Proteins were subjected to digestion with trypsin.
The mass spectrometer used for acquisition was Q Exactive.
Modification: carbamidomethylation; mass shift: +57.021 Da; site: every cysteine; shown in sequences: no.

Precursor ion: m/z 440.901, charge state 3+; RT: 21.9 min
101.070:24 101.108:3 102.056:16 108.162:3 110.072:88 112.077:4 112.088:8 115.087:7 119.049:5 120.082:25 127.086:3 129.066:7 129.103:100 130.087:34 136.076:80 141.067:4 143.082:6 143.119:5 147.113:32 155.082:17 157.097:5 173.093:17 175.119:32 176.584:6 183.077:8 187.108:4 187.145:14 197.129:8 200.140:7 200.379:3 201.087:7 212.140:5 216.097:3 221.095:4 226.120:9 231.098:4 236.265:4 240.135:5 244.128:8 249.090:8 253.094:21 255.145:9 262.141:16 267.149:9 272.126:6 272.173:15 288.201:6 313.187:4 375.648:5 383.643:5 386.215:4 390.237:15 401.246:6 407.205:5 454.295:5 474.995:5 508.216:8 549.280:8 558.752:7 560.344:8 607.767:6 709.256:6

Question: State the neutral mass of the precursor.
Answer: 1319.681 Da = 3 × (m/z − 1.00728).

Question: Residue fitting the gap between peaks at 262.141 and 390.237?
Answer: Taking the difference yields 128.096, in agreement with lysine (K), residue mass 128.095.

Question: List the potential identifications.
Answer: M[Oxidation]TAAEIQAVKDK
Posterior probability: 99%
Other contenders: none in contention

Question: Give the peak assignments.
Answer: 129.103 = y1-H2O | 130.087 = y1-NH3 | 147.113 = y1 | 101.070 = imm Q | 262.141 = y2 | 102.056 = imm E | 390.237 = y3 | 560.344 = y5 | 244.128 = y2-H2O | 249.090 = b2 | 401.246 = y7++ | 221.095 = a2 | 187.108 = y3-NH3++ | 101.108 = imm K

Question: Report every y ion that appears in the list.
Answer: y1, y2, y3, y5 and y7.

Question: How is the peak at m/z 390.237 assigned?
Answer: The peak at m/z 390.237 is y3: the last 3 residues (KDK), charge 1+.